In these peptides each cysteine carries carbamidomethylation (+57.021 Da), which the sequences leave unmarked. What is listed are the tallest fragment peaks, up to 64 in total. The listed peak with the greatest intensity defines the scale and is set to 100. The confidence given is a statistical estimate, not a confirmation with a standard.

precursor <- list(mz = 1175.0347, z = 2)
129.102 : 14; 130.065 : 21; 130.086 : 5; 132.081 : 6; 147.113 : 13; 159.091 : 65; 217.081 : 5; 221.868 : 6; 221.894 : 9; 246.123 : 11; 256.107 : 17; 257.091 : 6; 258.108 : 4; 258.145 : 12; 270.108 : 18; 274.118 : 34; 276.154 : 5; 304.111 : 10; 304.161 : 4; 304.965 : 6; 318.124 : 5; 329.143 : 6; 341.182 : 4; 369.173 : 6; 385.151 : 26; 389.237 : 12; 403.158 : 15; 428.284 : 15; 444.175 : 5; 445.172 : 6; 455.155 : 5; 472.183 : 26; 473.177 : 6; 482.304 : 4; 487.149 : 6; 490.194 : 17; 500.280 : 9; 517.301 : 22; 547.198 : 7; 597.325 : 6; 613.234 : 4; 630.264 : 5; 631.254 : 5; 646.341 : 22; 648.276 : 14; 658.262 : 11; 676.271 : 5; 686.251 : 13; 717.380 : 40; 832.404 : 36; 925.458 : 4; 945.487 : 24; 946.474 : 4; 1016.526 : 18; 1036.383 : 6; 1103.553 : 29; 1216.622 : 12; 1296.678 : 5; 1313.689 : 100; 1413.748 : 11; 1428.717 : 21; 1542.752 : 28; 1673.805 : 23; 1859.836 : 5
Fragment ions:
147.113,y1
276.154,y2
389.237,y3
517.301,y4
646.341,y5
717.380,y6
832.404,y7
945.487,y8
1016.526,y9
1103.553,y10
1216.622,y11
1313.689,y12
1428.717,y13
1542.752,y14
1673.805,y15
274.118,b2
403.158,b3
490.194,b4
676.271,b5
1036.383,b8
129.102,y1-18
130.086,y1-17
258.145,y2-18
1296.678,y12-17
256.107,b2-18
385.151,b3-18
472.183,b4-18
658.262,b5-18
246.123,a2
648.276,a5
217.081,internal SE
258.108,internal EQ
304.111,internal SES
318.124,internal WM
329.143,internal AEQ
444.175,internal DAEQ
547.198,internal WMND
597.325,internal PLSAID
159.091,imm W
What it could be:
#1 WSESWMNDPLSAIDAEQLEK (99%)
Elemental formula: C103H153N25O36S; Calculated monoisotopic mass: 2348.0631 Da; Precursor mass error: -3.5 ppm; Explained intensity: 80%; Backbone bonds with an ion: 18 of 19; Protein: Dynein axonemal heavy chain 1 (Dnah1, E9Q8T7); Order taken from the database: W1-S2

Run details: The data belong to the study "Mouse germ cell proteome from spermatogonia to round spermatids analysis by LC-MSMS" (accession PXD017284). Species: Mus musculus. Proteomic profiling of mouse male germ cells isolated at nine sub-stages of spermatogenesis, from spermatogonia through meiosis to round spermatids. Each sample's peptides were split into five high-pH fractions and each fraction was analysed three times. The sample: material: male germ cells; time: round spermatids; fraction: fraction 1. Peptides were produced with trypsin as the protease. The instrument was Q Exactive HF, and the fragmentation method was HCD.